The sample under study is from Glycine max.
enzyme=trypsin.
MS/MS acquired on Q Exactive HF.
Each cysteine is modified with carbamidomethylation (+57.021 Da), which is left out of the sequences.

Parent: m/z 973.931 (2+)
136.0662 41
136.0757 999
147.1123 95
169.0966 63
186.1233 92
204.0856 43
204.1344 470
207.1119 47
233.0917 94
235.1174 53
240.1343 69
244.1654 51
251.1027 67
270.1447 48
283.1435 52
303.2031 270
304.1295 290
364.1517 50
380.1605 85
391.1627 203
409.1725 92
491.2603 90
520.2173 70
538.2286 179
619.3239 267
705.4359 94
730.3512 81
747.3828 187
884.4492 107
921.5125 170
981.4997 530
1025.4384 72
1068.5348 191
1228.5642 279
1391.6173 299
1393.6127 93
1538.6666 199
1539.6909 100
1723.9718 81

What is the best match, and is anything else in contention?
  GTYSFYCSPHQGAGMVGK, probability 99%

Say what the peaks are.
136.0757 (Y immonium) | 147.1123 (y1) | 186.1233 (y2-H2O) | 204.1344 (y2) | 233.0917 (internal YS-H2O) | 235.1174 (internal PH) | 251.1027 (internal YS) | 303.2031 (y3) | 304.1295 (b3-H2O) | 391.1627 (b4-H2O) | 409.1725 (b4) | 491.2603 (y5) | 538.2286 (b5-H2O) | 619.3239 (y7) | 730.3512 (y8-NH3) | 747.3828 (y8) | 884.4492 (y9) | 981.4997 (y10) | 1068.5348 (y11) | 1228.5642 (y12) | 1391.6173 (y13) | 1538.6666 (y14)

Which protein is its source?
Plastocyanin (LOC100499708, C6SVR0), residues 146 to 163.